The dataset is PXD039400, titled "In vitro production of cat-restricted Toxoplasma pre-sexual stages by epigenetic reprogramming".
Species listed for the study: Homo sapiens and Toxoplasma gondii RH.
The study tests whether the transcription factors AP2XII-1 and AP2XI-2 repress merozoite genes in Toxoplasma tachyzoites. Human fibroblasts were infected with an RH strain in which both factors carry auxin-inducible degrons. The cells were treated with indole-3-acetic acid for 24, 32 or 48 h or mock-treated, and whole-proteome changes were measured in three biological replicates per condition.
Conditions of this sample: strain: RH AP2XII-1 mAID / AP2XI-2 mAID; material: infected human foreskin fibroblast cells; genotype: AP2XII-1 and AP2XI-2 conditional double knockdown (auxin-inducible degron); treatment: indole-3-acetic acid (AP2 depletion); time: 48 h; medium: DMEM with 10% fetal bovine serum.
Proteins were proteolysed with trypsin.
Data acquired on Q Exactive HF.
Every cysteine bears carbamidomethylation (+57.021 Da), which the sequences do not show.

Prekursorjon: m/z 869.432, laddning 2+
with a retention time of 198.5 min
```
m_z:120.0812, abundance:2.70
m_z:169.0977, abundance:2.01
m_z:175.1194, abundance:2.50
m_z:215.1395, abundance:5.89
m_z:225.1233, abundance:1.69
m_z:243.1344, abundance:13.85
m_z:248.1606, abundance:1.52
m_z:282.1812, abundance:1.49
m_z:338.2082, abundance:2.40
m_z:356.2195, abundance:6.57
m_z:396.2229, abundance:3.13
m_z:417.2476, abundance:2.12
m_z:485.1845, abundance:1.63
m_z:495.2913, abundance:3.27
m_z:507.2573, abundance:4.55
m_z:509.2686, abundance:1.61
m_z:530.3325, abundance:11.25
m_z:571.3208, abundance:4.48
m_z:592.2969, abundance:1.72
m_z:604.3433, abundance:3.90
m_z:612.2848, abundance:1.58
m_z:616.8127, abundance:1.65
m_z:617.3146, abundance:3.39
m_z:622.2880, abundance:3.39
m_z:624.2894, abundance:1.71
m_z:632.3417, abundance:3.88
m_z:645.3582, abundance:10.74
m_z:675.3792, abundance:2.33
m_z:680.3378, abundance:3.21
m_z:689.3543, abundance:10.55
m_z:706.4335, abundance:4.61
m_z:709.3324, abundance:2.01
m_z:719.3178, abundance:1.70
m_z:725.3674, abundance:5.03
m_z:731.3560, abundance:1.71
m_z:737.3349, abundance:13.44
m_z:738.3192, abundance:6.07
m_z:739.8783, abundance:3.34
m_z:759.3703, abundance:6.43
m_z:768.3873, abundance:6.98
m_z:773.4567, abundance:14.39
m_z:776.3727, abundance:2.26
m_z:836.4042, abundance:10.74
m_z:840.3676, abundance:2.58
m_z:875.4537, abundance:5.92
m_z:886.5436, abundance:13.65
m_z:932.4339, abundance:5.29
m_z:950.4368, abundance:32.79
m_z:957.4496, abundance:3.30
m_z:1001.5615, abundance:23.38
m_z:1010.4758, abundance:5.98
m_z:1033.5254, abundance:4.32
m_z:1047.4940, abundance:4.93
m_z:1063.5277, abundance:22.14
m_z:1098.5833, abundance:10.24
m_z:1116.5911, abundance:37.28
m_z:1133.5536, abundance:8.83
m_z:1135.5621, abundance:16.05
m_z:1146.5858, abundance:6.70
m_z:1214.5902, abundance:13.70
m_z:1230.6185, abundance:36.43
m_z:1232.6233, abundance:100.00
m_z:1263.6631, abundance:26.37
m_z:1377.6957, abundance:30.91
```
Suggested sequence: AMGTNFDDIKDILER (confident, 99%)
Modified residues: none
Formula: C74H120N20O26S
Calculated mass: 1736.8403 Da
Matched intensity: 37%
Bond coverage: 12 of 14
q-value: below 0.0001
Measured neutral mass: 1736.849 Da
Residues the ladder does not order: A1-M2, L13-E14
Peak annotations:
y9+: 1116.5911
y11+: 1377.6957
y10+: 1263.6631
y8+: 1001.5615
y6+: 773.4567
y7+: 886.5436
y4+: 530.3325
y5+: 645.3582
y11++: 689.3543
y9-H2O+: 1098.5833
y13++: 768.3873
internal ILE: 356.2195
y10++: 632.3417
y12++: 739.8783
Imm-F: 120.0812
y1+: 175.1194
internal ILE-H2O: 338.2082
y3+: 417.2476
b13-NH3++: 709.3324
y12-NH3++: 731.3560